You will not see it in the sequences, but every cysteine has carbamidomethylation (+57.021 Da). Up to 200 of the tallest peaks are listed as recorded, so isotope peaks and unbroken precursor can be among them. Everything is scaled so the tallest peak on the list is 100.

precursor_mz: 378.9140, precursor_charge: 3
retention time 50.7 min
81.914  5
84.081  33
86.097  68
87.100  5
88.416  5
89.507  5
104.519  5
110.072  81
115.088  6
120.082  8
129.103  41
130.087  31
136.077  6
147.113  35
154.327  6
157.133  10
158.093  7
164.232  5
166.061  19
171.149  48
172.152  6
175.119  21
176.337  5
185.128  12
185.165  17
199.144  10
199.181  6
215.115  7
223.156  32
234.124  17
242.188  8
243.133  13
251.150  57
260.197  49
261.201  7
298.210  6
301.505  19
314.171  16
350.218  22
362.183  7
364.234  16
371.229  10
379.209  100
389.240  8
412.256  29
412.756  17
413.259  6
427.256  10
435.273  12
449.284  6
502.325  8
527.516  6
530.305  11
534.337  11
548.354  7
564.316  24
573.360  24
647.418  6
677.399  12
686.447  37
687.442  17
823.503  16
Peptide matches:
* VVLHLALELK	firm
Elemental formula: C54H95N13O13
Calculated mass: 1133.7172 Da
Mass error: +2.6 ppm
Cleavages seen: 8 of 9
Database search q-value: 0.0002
Protein's organism: Streptomyces peucetius
Assignments:
84.081: K-NH3 immonium
86.097: L/I immonium
87.100: L/I immonium iso1
110.072: H immonium
129.103: y1-H2O
130.087: y1-NH3
147.113: y1
157.133: LA-CO internal
171.149: a2
172.152: a2 iso1
185.128: LA internal
199.144: b2
223.156: LH-CO internal
242.188: y2-H2O
243.133: LE internal
251.150: LH internal
260.197: y2
261.201: y2 iso1
298.210: LAL internal
314.171: ALE internal
350.218: VLH internal
364.234: LHL internal
371.229: y3-H2O
389.240: y3
412.256: y7++
412.756: y7++ iso1
413.259: y7++ iso2
427.256: LALE internal
435.273: LHLA internal
449.284: b4
502.325: y4
573.360: y5
686.447: y6
823.503: y7

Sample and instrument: Taxonomy: Streptomyces peucetius subsp. caesius. The protein sample was treated with trypsin for digestion. The instrument in this experiment was Q Exactive HF; ions were fragmented by HCD.